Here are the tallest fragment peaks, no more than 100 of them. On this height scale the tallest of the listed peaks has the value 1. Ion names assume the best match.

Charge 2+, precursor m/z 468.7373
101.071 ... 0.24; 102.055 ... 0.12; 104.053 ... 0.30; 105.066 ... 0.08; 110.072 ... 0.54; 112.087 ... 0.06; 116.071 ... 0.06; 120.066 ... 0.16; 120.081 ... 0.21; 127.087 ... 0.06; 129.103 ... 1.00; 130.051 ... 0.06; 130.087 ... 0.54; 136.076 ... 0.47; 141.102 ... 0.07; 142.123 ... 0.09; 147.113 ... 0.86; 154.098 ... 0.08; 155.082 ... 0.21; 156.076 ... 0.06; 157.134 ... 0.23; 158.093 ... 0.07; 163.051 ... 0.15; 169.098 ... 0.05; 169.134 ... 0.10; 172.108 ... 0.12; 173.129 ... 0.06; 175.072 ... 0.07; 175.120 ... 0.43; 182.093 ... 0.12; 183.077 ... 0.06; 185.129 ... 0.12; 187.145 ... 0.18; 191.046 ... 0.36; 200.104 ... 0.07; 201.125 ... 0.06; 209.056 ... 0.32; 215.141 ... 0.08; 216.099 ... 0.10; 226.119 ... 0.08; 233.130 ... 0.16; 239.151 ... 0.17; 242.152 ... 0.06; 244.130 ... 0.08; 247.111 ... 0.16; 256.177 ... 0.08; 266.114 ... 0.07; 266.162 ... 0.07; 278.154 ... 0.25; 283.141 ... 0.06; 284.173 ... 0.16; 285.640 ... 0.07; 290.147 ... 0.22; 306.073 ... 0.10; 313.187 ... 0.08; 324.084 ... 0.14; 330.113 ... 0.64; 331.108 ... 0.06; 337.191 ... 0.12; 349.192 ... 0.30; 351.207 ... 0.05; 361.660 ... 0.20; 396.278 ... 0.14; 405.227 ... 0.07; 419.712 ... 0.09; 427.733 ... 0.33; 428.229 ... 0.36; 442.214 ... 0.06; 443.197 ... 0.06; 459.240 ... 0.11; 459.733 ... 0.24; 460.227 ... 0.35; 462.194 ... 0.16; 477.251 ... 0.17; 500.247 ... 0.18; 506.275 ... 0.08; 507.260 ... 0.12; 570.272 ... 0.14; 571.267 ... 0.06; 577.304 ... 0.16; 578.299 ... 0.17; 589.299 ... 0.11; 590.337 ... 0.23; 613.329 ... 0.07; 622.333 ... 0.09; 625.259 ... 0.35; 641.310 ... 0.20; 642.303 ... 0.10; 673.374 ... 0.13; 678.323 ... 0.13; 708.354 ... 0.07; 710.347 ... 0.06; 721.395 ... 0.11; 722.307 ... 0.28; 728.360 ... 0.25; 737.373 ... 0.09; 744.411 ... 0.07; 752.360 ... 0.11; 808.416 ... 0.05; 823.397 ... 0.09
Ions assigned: y1 +K at 147.113 | y2 +M at 278.154 | y3 +A at 349.192 | y4 +Q at 477.251 | y5 +L at 590.337 | y6 +M[+15.9949] at 737.373 | y7 +A at 808.416 | b2 +QA at 200.104 | b4 +M[+15.9949]L at 460.227 | y1-18 at 129.103 | y1-17 at 130.087 | y4-18 at 459.240 | y6-64 at 673.374 | y7-64 at 744.411 | b2-18 at 182.093 | b2-17 at 183.077 | b3-64 at 283.141 | b3-17 at 330.113 | b4-18 at 442.214 | b4-17 at 443.197 | b5-18 at 570.272 | b6-18 at 641.310 | a1 at 101.071 | a2 at 172.108 | p-18^2 at 459.733 | LQA internal at 313.187 | immonium M at 104.053
Match: QAM[+15.9949]LQAMK, 0.99
Elemental formula: C38H69N11O12S2 | Precursor mass error: +3.4 ppm | Intensity explained: 38% | Cleavages seen: 7 of 7 | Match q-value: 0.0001 | Protein match: Troponin T (692913, A0A8R2C620) | Taxon: Bombyx mori | Observed mass: 935.460 Da | Stretches of unproven order: none

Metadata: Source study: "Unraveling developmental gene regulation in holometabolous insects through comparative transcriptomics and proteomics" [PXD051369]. Species: Bombyx mori. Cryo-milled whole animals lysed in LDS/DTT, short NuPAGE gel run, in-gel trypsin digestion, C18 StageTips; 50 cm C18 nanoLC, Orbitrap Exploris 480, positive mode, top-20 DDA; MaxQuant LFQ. Sample conditions: material: whole animal; time: pupa, day 3 post-pupation; stage: pupa. Proteins were digested with trypsin. Which instrument and fragmentation? Orbitrap Exploris 480 and HCD.